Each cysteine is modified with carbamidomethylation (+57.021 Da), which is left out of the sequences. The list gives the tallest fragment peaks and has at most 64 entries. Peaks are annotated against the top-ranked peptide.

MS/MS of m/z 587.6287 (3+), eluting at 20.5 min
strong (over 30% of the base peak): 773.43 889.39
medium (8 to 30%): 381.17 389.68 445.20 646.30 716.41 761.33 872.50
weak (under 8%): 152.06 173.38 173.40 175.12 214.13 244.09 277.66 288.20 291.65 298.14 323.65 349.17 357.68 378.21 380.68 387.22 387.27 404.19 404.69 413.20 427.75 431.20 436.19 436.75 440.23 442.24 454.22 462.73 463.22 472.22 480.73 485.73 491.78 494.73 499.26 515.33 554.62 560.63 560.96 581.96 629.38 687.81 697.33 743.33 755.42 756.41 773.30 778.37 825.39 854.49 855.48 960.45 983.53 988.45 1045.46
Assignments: y1 +R (175.12); y2 +I (288.20); y3 +V (387.27); y4 +Q (515.33); y5 +N (629.38); y6 +S (716.41); y7 +G (773.43); y7^2 (387.22); y8 +V (872.50); y8^2 (436.75); b2 +GR (214.13); b4 +VE (442.24); b5 +G (499.26); b6 +M(+15.99) (646.30); b6^2 (323.65); b7 +D (761.33); b7^2 (381.17); b8 +Q (889.39); b8^2 (445.20); b9 +V (988.45); b9^2 (494.73); b13^2 (687.81); y7-18 (755.42); y7-18^2 (378.21); y8-18 (854.49); y8-17 (855.48); y8-18^2 (427.75); y9-17 (983.53); y9-18^2 (491.78); b7-64 (697.33); b8-64 (825.39); b8-18^2 (436.19); b9-18^2 (485.73); a9 (960.45); prec-17^3 (581.96); int. DQ (244.09)
Candidates, best first: {"GRVEGM(+15.99)DQVGSNQVIR": "99%"}
Mods: oxidation on M6; Chemical formula: C70H121N25O26S; Share of listed intensity explained: 80%; Backbone bonds with an ion: 13 of 15; Species: Ferrimicrobium acidiphilum; Neutral mass: 1759.864 Da; Order not fixed by the main ion series: G1-R2, V3-E4

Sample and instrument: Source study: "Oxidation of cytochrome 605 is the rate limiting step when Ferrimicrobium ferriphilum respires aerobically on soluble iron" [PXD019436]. The sample comes from Ferrimicrobium acidiphilum DSM 19497. Sample conditions: run type: fraction series; strain: DSM 19497; material: cells; fraction: basic reverse phase fraction 06. Peptides were generated by digestion with trypsin. These are HCD spectra acquired on Orbitrap Fusion.